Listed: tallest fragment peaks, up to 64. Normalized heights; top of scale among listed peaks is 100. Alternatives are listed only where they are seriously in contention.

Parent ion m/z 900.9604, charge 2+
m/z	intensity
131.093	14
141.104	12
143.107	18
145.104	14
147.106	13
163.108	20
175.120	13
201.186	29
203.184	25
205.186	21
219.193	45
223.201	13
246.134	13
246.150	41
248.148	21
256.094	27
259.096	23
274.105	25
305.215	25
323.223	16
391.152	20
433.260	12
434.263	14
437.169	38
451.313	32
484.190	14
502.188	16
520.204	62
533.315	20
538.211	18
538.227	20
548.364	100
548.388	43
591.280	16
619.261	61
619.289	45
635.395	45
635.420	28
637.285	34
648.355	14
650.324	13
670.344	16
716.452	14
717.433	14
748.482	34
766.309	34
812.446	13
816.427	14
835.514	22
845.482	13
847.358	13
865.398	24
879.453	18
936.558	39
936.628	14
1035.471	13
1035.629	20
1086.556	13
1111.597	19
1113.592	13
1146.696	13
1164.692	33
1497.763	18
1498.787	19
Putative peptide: [+42.0106]-SSGYTVEVTSLSPK[+304.2054]
P(correct): 0.99
Could also be: none
Modified residues: acetylation on the N-terminus and an iTRAQ 8-plex tag on K14
Intensity explained: 46%
Precursor neutral mass: 1799.906 Da
Interpreted peaks:
451.313  y1
548.364  y2
635.395  y3
748.482  y4
835.514  y5
936.558  y6
1035.629  y7
1164.692  y8
274.105  b3
437.169  b4
538.211  b5
637.285  b6
766.309  b7
865.398  b8
1146.696  y8-H2O
256.094  b3-H2O
520.204  b5-H2O
619.261  b6-H2O
847.358  b8-H2O
1035.471  b10-H2O
305.215  intact tag

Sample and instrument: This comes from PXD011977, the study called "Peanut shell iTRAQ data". The sample was prepared from Arachis hypogaea. Conditions of this sample: run type: fraction series; material: shell; extract: high-pH reversed-phase peptide fraction; itraq channels: mixed treatment conditions. The protease here was trypsin. Spectra from TripleTOF 5600.